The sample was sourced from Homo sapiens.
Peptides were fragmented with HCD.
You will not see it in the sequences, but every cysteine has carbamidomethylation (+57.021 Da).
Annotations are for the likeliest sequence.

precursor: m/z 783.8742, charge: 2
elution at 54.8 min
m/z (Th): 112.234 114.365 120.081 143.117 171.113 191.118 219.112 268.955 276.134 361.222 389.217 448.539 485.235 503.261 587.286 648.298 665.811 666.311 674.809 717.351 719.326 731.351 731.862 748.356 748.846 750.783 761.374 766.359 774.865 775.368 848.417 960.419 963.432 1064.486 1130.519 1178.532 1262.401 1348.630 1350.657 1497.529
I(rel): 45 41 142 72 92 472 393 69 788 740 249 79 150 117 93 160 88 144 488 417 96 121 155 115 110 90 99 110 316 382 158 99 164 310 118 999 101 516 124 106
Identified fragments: 485.24 -> y4 | 648.30 -> y5 +Y | 761.37 -> y6 +L | 848.42 -> y7 +S | 963.43 -> y8 +D | 1064.49 -> y9 +T | 1178.53 -> y10 +N | 748.36 -> y13(2+) +FGI | 219.11 -> b2 +AF | 276.13 -> b3 +G | 389.22 -> b4 +I | 503.26 -> b5 +N | 719.33 -> b7 +TD | 1348.63 -> b12 | 674.81 -> b12(2+) | 731.35 -> b13(2+) +L | 587.29 -> b6-17 | 665.81 -> b12-18(2+) | 191.12 -> a2 | 361.22 -> a4 | 774.87 -> precursor-18(2+) | 775.37 -> precursor-17(2+) | 143.12 -> int. GI-28 | 171.11 -> int. GI | 120.08 -> immonium F
What it could be: {"AFGINTDSLYHELS": 0.99}
Monoisotopic mass: 1565.7362 Da
Explained intensity: 80%
Bond coverage: 12 of 13
Protein match: C-Jun-amino-terminal kinase-interacting protein 3 (MAPK8IP3, Q9UPT6)
Protein positions: 374-387
Residues whose order the peaks leave open: H11-E12